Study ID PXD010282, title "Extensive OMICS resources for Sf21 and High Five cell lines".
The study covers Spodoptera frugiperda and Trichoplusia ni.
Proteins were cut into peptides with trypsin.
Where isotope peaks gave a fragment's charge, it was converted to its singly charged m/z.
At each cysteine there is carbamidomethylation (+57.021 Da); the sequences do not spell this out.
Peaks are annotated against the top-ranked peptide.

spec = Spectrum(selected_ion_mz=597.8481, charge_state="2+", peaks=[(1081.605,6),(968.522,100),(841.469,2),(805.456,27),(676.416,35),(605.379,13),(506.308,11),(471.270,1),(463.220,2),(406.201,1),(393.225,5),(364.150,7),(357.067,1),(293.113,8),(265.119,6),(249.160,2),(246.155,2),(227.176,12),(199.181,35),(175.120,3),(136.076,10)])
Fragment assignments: 968.522 y8; 199.181 a2; 676.416 y6; 805.456 y7; 605.379 y5; 227.176 b2; 506.308 y4; 136.076 immonium Y; 293.113 internal-YE; 364.150 internal-YEA; 265.119 internal-YE-28; 1081.605 y9; 393.225 y3; 175.120 y1; 463.220 internal-YEAV; 246.155 y2; 406.201 internal-IYE
Leading candidate: LIYEAVLFAR - almost certain, 99%
Mods: none
Molecular formula: C58H91N13O14
Mass error: +0.7 ppm
Share of listed intensity explained: 98%
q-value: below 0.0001
Precursor neutral mass: 1193.682 Da
Residues whose order the peaks leave open: none